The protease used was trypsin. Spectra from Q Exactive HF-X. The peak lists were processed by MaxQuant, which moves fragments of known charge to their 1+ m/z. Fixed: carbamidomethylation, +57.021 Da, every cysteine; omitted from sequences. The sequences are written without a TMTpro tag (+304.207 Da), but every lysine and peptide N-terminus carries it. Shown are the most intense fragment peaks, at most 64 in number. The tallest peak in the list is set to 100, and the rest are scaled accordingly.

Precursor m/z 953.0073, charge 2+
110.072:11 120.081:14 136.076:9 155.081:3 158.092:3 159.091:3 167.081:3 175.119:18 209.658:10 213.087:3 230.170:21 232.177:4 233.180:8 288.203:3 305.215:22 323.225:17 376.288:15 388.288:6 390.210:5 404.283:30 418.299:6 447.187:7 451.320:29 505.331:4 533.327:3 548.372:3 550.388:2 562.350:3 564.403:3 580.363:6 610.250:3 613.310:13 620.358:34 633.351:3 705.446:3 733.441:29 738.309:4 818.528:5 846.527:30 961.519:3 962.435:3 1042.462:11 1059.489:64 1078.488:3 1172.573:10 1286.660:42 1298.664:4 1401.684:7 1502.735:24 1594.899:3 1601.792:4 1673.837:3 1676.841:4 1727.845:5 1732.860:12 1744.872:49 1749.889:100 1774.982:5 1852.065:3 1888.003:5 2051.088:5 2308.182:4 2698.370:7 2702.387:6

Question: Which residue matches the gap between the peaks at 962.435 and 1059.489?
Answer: Measured gap 97.054 versus residue mass 97.053: a match to proline (P).

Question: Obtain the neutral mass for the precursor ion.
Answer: From (m/z − 1.00728) × 2 we get 1904.000 Da.

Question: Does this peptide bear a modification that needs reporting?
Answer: No modifications to list.

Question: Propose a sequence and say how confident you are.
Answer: VTDLIPGYEYQFR
Reliability: 0.99

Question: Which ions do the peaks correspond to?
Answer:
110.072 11 n/a
120.081 14 Imm-F
136.076 9 Imm-Y
155.081 3 n/a
158.092 3 y1-NH3
159.091 3 n/a
167.081 3 n/a
175.119 18 y1
209.658 10 n/a
213.087 3 n/a
230.170 21 n/a
232.177 4 n/a
233.180 8 n/a
288.203 3 n/a
305.215 22 whole tag
323.225 17 n/a
376.288 15 a1
388.288 6 n/a
390.210 5 n/a
404.283 30 b1
418.299 6 n/a
447.187 7 internal-PGYE
451.320 29 n/a
505.331 4 b2
533.327 3 n/a
548.372 3 n/a
550.388 2 n/a
562.350 3 n/a
564.403 3 n/a
580.363 6 n/a
610.250 3 internal-PGYEY
613.310 13 y4
620.358 34 b3
633.351 3 n/a
705.446 3 a4
733.441 29 b4
738.309 4 internal-PGYEYQ
818.528 5 a5
846.527 30 b5
961.519 3 n/a
962.435 3 y7
1042.462 11 y8-NH3
1059.489 64 y8
1078.488 3 n/a
1172.573 10 y9
1286.660 42 n/a
1298.664 4 n/a
1401.684 7 n/a
1502.735 24 n/a
1594.899 3 n/a
1601.792 4 n/a
1673.837 3 n/a
1676.841 4 n/a
1727.845 5 n/a
1732.860 12 n/a
1744.872 49 n/a
1749.889 100 n/a
1774.982 5 n/a
1852.065 3 n/a
1888.003 5 n/a
2051.088 5 n/a
2308.182 4 n/a
2698.370 7 n/a
2702.387 6 n/a

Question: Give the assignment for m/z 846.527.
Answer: m/z 846.527 is b5: the first 5 residues (VTDLI), charge 1+.

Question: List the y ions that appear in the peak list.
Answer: y1, y4, y7, y8 and y9.

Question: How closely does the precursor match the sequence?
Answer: The error is -0.2 ppm relative to the theoretical m/z of 953.0075.

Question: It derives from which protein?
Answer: Titin (TTN, A0A9F5I8Y1), residues 17750 to 17762.